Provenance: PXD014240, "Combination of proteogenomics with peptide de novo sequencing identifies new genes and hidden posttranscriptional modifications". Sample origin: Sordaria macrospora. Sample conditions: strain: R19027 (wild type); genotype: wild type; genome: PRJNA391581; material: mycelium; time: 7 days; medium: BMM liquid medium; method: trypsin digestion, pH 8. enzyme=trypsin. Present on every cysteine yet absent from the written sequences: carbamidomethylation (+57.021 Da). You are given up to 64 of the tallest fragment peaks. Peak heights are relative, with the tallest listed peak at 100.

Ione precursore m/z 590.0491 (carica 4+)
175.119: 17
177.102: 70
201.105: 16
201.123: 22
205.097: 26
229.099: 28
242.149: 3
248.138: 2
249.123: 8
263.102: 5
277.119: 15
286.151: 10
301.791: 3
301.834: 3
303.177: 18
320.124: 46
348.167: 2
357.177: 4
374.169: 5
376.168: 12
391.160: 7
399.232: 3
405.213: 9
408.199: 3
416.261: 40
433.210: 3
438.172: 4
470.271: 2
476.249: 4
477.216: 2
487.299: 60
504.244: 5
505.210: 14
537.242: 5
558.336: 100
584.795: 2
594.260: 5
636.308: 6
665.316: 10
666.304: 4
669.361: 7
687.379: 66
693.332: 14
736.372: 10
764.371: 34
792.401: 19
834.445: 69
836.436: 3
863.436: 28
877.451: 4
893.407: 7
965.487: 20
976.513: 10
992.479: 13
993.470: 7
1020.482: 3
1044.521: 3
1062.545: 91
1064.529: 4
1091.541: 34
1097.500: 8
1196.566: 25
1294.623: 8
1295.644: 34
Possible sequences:
#1 GFDIAGVEGHNVVPMFEAALQR (prob. 0.99)
Mods: none
Chemical formula: C105H161N29O31S
Mass error: +1.6 ppm
Share of listed intensity explained: 75%
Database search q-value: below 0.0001
Protein match: Phosphotransferase (SMACR_05818, A0A8S8ZJH6)
Protein positions: 208-229
Precursor neutral mass: 2356.167 Da
Peak labels: 558.336 -> y5, 1062.545 -> y9, 177.102 -> a2, 834.445 -> y7, 687.379 -> y6, 487.299 -> y4, 320.124 -> b3, 416.261 -> y3, 1295.644 -> b13, 229.099 -> int(PM), 205.097 -> b2, 1196.566 -> b12, 965.487 -> y8, 303.177 -> y2, 175.119 -> y1, 201.105 -> int(PM-CO), 277.119 -> int(FE), 505.210 -> int(PMFE), 376.168 -> int(PMF), 286.151 -> y2-NH3, 405.213 -> a4, 1097.500 -> b11, 249.123 -> int(FE-CO), 504.244 -> b5, 263.102 -> int(FD), 476.249 -> a5, 438.172 -> int(EGHN), 357.177 -> int(DIAG), 408.199 -> int(GHNV), 1044.521 -> y9-H2O, 242.149 -> int(LQ), 399.232 -> y3-NH3, 433.210 -> b4, 470.271 -> y4-NH3